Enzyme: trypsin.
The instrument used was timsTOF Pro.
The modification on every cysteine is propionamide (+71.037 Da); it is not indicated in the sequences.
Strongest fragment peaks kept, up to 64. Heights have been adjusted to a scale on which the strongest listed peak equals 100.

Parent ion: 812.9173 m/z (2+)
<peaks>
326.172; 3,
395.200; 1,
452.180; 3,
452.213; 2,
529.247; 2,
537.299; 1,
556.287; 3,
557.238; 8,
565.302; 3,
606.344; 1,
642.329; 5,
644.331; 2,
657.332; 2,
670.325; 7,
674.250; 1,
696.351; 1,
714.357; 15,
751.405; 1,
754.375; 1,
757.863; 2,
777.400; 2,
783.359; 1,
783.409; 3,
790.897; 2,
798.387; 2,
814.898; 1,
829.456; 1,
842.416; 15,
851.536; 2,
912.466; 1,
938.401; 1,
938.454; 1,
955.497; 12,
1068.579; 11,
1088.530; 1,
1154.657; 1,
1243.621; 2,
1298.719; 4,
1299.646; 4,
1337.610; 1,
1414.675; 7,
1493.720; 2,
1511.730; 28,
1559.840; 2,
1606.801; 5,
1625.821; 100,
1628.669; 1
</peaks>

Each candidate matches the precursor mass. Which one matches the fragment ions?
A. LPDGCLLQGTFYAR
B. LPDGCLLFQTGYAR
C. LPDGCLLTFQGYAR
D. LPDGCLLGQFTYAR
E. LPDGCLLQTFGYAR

Answer: A
In terms of matched b and y ions, the counts are 13 for A, 10 for B, 10 for C, 11 for D and 11 for E.

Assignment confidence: 99%
Assigned peaks: 326.172 b3 | 529.247 a5 | 556.287 y4 | 557.238 b5 | 642.329 a6 | 657.332 y5 | 670.325 b6 | 696.351 y6-H2O | 714.357 y6 | 783.409 b7 | 842.416 y7 | 955.497 y8 | 1068.579 y9 | 1299.646 y11 | 1414.675 y12 | 1493.720 y13-H2O | 1511.730 y13